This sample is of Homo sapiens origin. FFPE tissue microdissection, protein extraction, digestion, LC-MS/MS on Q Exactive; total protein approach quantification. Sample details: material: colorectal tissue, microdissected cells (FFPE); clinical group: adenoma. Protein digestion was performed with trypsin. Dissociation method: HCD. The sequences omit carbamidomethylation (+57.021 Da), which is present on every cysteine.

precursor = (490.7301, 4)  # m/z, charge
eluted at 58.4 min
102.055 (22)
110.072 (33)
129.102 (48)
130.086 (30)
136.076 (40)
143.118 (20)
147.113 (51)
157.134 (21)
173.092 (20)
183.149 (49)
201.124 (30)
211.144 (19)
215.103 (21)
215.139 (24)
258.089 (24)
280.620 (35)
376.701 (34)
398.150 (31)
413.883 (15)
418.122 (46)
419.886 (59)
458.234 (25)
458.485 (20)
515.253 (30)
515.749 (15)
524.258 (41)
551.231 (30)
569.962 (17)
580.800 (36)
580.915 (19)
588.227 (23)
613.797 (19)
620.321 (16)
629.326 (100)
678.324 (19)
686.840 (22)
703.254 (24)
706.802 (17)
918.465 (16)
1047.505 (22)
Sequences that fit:
1) PCCAVDPIENEEDRKK (prob. 99%)
Modifications: only the fixed ones
Calculated monoisotopic mass: 1958.8826 Da
Precursor mass error: +4.4 ppm
Share of listed intensity explained: 62%
Precursor neutral mass: 1958.891 Da
Explained peaks:
102.055 (22) imm. E
110.072 (33) unassigned
129.102 (48) y1-H2O
130.086 (30) y1-NH3
136.076 (40) unassigned
143.118 (20) unassigned
147.113 (51) y1
157.134 (21) unassigned
173.092 (20) unassigned
183.149 (49) int PI-CO
201.124 (30) unassigned
211.144 (19) int PI
215.103 (21) int VD
215.139 (24) unassigned
258.089 (24) b2
280.620 (35) unassigned
376.701 (34) unassigned
398.150 (31) unassigned
413.883 (15) unassigned
418.122 (46) b3
419.886 (59) y10³⁺
458.234 (25) unassigned
458.485 (20) unassigned
515.253 (30) y8-H2O²⁺
515.749 (15) y8-NH3²⁺
524.258 (41) y8²⁺
551.231 (30) unassigned
569.962 (17) unassigned
580.800 (36) y9²⁺
580.915 (19) unassigned
588.227 (23) b5
613.797 (19) unassigned
620.321 (16) y10-H2O²⁺
629.326 (100) y10²⁺
678.324 (19) y11-NH3²⁺
686.840 (22) y11²⁺
703.254 (24) b6
706.802 (17) unassigned
918.465 (16) y7
1047.505 (22) y8